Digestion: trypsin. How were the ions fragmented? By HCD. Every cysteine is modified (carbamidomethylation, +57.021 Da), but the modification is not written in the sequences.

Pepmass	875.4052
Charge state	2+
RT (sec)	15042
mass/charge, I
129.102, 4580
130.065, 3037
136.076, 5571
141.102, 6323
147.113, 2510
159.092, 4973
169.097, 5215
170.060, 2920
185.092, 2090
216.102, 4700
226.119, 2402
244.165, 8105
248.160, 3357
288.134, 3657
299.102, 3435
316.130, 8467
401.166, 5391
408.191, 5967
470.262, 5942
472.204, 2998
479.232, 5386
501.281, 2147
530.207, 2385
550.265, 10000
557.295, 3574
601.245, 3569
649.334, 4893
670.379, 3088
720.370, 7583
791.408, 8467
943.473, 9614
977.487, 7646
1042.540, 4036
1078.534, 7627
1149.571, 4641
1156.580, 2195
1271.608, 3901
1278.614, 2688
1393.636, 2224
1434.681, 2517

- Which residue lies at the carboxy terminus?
  Lysine, symbol K.

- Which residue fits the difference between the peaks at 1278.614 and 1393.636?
  Difference 115.022, in line with aspartate (D) (residue mass 115.027).

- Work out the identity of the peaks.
  y1 +K at 147.113, y2 +T at 248.160, y3 +C at 408.191, y4 +A at 479.232, y5 +A at 550.265, y6 +V at 649.334, y7 +A at 720.370, y8 +A at 791.408, y9 +W at 977.487, y10 +T at 1078.534, y11 +A at 1149.571, y12 +E at 1278.614, y13 +D at 1393.636, b2 +AP at 169.097, b5 +STD at 472.204, b6 +E at 601.245, y1-H2O at 129.102, a2 at 141.102, internal-PS at 185.092, internal-TW at 288.134, internal-PSTD at 401.166, internal-PSTDE at 530.207, Imm-W at 159.092

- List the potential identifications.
    APSTDEATWAAVAACTK [0.99]

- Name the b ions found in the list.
  b2, b5 and b6.

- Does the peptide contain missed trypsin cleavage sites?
  No missed cleavages.

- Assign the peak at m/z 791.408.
  m/z 791.408 = y8; the last 8 residues (AAVAACTK), charge 1+.

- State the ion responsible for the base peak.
  mz=550.265; ion=y5; description=the last 5 residues (AACTK), charge 1+